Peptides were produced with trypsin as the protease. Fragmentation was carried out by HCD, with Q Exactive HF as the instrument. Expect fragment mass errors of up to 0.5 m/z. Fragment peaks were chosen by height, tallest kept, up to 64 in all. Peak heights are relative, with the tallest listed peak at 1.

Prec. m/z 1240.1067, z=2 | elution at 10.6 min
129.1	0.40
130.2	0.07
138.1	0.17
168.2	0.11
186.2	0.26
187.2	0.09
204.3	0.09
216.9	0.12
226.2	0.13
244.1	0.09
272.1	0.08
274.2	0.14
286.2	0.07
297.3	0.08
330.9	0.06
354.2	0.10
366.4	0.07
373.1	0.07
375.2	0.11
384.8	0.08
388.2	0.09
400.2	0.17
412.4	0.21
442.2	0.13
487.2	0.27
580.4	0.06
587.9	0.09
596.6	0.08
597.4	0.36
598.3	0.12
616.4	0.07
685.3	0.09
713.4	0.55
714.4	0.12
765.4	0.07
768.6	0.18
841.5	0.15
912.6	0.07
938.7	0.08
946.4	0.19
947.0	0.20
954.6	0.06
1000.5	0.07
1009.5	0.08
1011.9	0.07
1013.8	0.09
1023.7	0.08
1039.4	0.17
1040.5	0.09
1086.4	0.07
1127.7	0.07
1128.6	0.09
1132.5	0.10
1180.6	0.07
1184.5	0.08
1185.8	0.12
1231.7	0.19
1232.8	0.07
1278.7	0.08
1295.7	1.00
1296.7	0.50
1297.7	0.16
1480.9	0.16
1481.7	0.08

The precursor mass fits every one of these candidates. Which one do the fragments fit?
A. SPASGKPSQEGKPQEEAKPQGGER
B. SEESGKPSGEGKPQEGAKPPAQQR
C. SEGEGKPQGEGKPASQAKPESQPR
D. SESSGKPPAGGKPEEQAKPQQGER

Candidate C, SEGEGKPQGEGKPASQAKPESQPR.

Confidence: near certain, 99%
Identified fragments: b2+ 216.9 | y2+ 272.1 | b3+ 274.2 | a4+ 375.2 | y3+ 400.2 | b5-H2O+ 442.2 | y4+ 487.2 | y5+ 616.4 | b7+ 685.3 | y6+ 713.4 | y6+ 13C 714.4 | y7+ 841.5 | y8+ 912.6 | y9-NH3+ 1023.7 | b11-NH3+ or y20++ 1039.4 | y10+ 1127.7 | y11-H2O+ 1180.6 | b12+ 1184.5 | y12-NH3+ 1278.7 | y12+ 1295.7 | y12+ 13C 1296.7 | y14+ 1480.9 | y14+ 13C 1481.7